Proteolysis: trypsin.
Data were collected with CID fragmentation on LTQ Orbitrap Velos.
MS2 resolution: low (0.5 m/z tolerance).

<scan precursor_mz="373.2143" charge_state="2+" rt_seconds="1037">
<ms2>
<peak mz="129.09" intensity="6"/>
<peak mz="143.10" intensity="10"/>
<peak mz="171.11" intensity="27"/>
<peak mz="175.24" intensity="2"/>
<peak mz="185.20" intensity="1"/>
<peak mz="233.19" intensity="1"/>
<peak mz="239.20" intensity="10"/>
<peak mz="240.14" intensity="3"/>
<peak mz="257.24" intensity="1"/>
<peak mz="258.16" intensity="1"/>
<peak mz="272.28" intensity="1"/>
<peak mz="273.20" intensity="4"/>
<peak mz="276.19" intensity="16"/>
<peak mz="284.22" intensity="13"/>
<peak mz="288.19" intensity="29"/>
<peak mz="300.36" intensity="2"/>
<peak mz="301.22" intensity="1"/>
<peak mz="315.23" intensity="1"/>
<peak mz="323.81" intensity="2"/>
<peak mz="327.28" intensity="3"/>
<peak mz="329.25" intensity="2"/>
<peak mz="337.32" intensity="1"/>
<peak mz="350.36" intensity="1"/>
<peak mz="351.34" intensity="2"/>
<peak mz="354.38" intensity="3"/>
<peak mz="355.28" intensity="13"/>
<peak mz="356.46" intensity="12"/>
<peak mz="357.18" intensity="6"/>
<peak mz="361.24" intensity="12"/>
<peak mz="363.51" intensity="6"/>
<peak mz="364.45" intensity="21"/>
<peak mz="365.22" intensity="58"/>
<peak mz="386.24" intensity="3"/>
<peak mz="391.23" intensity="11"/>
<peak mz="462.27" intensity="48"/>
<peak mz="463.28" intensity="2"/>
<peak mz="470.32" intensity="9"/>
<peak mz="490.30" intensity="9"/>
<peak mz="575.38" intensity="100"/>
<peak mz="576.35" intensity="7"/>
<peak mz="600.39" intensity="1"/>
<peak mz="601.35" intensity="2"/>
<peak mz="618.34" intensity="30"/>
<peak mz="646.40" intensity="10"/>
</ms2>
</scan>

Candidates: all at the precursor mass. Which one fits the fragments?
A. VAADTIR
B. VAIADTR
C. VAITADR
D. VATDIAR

Answer: B

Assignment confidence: 0.99
Assigned peaks: a2+ 143.10 | b2+ 171.11 | y1+ 175.24 | y2+ 276.19 | b3+ 284.22 | y5++ 288.19 | a4+ 327.28 | b4+ 355.28 | precursor-H2O++ 364.45 | y3+ 391.23 | y4+ 462.27 | y4+ iso1 463.28 | b5+ 470.32 | y5+ 575.38 | y5+ iso1 576.35 | y6+ 646.40